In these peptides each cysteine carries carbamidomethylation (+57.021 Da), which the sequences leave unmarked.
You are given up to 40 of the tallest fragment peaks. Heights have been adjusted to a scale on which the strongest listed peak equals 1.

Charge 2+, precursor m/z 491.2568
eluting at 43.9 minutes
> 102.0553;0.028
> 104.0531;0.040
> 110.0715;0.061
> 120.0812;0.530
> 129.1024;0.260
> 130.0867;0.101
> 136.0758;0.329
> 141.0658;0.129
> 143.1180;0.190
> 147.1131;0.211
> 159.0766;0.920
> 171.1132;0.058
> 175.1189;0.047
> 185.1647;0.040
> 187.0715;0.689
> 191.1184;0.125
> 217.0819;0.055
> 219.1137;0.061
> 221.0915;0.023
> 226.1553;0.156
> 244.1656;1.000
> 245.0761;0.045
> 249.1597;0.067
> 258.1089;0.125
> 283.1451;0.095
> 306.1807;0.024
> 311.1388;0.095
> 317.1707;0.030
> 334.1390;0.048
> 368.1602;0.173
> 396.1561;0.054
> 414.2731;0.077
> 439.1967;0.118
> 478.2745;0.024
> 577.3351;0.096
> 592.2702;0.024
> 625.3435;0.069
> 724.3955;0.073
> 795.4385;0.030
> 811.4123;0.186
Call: DAAFYGIPK
Certainty: confident, 99%
PTMs: none | Molecular formula: C47H68N10O13 | Calculated monoisotopic mass: 980.4967 Da | Error: +2.4 ppm | Bonds covered: 6 of 8 | Protein match: Uncharacterized protein (TPE_0734, S5ZSY7) | Precursor neutral mass: 980.499 Da
Annotated peaks: Imm-F = 120.0812 | y1-H2O = 129.1024 | y1-NH3 = 130.0867 | Imm-Y = 136.0758 | int. GI-CO = 143.1180 | y1 = 147.1131 | a2 = 159.0766 | int. GI = 171.1132 | b2 = 187.0715 | int. AF-CO = 191.1184 | int. AF = 219.1137 | int. YG = 221.0915 | y2-H2O = 226.1553 | y2 = 244.1656 | b3 = 258.1089 | int. FY-CO = 283.1451 | int. FY = 311.1388 | int. FYG = 368.1602 | y4 = 414.2731 | int. AFYG = 439.1967 | y5 = 577.3351 | y7 = 795.4385

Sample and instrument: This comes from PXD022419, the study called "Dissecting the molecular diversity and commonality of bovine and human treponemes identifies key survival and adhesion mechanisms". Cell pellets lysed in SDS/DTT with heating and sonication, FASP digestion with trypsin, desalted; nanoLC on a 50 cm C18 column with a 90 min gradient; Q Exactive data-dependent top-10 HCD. Sample details: organism: Treponema pedis; material: cell pellet. Proteins were digested with trypsin. Spectra were acquired on Q Exactive.